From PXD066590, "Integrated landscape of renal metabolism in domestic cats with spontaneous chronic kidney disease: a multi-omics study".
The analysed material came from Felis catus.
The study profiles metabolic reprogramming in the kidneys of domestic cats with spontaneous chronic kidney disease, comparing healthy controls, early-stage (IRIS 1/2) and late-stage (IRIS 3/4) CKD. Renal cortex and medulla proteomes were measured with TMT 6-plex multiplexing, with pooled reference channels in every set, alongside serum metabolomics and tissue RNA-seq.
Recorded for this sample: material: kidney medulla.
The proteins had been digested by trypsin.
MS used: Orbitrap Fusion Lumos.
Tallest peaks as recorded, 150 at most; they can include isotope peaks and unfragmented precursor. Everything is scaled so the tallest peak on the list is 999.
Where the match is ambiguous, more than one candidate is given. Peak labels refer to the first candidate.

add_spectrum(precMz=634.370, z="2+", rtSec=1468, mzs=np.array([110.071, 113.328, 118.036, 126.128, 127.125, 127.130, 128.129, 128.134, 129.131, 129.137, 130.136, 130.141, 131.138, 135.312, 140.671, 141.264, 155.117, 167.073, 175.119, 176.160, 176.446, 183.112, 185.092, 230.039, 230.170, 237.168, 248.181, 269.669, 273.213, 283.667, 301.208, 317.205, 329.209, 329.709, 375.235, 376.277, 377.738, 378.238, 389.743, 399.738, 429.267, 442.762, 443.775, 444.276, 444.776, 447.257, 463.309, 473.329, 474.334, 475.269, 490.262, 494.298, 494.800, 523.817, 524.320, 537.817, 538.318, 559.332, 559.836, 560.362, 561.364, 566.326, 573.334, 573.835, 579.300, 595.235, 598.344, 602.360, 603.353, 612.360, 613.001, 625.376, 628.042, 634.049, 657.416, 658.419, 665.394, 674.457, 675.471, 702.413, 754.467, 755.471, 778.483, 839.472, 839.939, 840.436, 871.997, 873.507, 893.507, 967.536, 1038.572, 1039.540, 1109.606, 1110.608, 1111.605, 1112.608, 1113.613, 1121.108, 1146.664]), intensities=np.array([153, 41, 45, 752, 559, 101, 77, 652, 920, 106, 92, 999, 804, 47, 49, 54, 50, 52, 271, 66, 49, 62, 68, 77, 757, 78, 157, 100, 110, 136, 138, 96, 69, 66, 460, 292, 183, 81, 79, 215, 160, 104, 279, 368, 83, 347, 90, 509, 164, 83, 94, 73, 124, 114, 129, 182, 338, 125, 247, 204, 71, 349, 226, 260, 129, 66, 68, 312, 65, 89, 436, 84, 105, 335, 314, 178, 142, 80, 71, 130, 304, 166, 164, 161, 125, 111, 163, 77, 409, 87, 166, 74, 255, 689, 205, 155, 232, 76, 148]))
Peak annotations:
imm. H	110.071
tag reporter	126.128
tag reporter	127.125
tag reporter	127.130
tag reporter	128.129
tag reporter	128.134
tag reporter	129.131
tag reporter	129.137
tag reporter	130.136
tag reporter	130.141
tag reporter	131.138
y1	175.119
cleaved tag	230.170
a1	273.213
b1	301.208
y3	375.235
b5++	389.743
b2	429.267
b6++	447.257
y8-H2O++	475.269
y4	490.262
b3	566.326
y5	603.353
b4	665.394
y6	702.413
b5	778.483
y7	839.472
b6	893.507
y8	967.536
ID: [TMT6plex]-AQHVLDVTR (99%)
Elemental formula: C52[13C]4H95N16[15N]O16 | Bond coverage: 7 of 8 | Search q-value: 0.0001 | Protein match: Deoxyribonuclease-2-alpha (DNASE2, A0ABI8ARS7) | Protein's organism: Felis catus | Stretches of unproven order: V7-T8